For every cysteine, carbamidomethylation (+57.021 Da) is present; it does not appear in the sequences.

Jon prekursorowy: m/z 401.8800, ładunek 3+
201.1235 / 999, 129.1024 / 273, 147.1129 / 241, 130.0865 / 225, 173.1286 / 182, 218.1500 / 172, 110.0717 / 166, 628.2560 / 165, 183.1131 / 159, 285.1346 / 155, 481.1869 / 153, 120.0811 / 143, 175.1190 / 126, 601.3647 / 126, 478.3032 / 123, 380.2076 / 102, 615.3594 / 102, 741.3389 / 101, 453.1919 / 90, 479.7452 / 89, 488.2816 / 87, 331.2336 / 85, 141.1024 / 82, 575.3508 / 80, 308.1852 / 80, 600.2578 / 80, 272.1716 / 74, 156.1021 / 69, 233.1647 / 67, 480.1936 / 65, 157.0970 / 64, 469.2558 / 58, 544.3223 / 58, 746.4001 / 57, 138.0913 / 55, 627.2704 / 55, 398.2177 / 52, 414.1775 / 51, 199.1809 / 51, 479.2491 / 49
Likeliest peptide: DLQTMHFLAK
Match probability: 0.90
Precursor error: +5.3 ppm; Taxon: Homo sapiens; Measured neutral mass: 1202.618 Da
Fragment matches: 110.0717 = imm H | 120.0811 = imm F | 129.1024 = y1-18 | 130.0865 = y1-17 | 147.1129 = y1 | 201.1235 = a2 | 218.1500 = y2 | 285.1346 = internal HF | 308.1852 = y5^2 | 331.2336 = y3 | 398.2177 = internal HFL | 469.2558 = internal HFLA | 478.3032 = y4 | 479.2491 = y8-18^2 | 479.7452 = y8-17^2 | 615.3594 = y5 | 746.4001 = y6

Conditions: The sample was obtained from Homo sapiens. The peptides result from digestion with trypsin. The fragmentation method was HCD.